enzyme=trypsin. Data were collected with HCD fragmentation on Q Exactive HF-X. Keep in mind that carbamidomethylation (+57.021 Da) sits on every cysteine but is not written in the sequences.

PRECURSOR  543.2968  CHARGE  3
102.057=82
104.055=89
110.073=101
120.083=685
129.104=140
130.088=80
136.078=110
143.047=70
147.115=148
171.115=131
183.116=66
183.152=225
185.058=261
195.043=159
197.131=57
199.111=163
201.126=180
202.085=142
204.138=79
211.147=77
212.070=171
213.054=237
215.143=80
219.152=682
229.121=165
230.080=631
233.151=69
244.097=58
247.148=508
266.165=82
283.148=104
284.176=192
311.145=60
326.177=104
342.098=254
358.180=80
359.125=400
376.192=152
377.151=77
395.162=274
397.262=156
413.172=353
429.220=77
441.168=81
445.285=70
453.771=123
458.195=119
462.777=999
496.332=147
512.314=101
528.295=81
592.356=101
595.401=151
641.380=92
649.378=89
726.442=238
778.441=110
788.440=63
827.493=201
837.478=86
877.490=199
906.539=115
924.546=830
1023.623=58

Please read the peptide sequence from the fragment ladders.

For the precursor at m/z 543.2968 in charge state 3+, the neutral mass is 1626.869 Da.

y-ion series, C-terminus onward, starting at 19.018 (water plus a proton):
y1 147.115: +128.097 = K
y2 284.176: +137.061 = H
y3 397.262: +113.086 = L/I
y4 496.332: +99.070 = V
y5 595.401: +99.069 = V
y6 726.442: +131.041 = M
y7 827.493: +101.051 = T
y8 924.546: +97.053 = P
y9 1023.623: +99.077 = V
What remains between the final y ion and the whole peptide (MH+)? 604.25 = a stretch that the mass alone does not identify

b ions, from the N-terminus, starting at a proton (1.007):
b2 230.080: +229.073 = a gap consistent with D + N
b3 359.125: +129.045 = E
b4 458.195: +99.070 = V

Between the cleavages of b 458.195 and y 1023.623, by the precursor mass: 147.07 = F

These steps get as far as <gap 229.073>EVFVPTMVVLHK, leaving the gaps open. Each L may be isoleucine.

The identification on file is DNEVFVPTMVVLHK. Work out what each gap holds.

229.073 = DN (calculated 229.070)
The whole peptide comes to 1626.844 Da, against 1626.869 measured.

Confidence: very high, 99%
Fragment assignments: y1 147.115, y2 284.176, y3 397.262, y4 496.332, y5 595.401, y6 726.442, y7 827.493, y8 924.546, y8 2+ 462.777, y9 1023.623, y9 2+ 512.314, b2 230.080, b3 359.125, b4 458.195, y1-H2O 129.104, y1-NH3 130.088, y2-H2O 266.165, y8-H2O 906.539, y8-H2O 2+ 453.771, b2-H2O 212.070, b2-NH3 213.054, b3-NH3 342.098, b4-NH3 441.168, a2 202.085, internal PT-CO 171.115, internal VP 197.131, internal PT 199.111, internal EV-CO 201.126, internal VF-CO 219.152, internal EV 229.121, internal NE 244.097, internal VF 247.148, internal EVF-H2O 358.180, internal EVF 376.192, internal VPTM 429.220, internal PTMVV 528.295, internal PTMVVL 641.380, imm(E) 102.057, imm(M) 104.055, imm(H) 110.073, imm(F) 120.083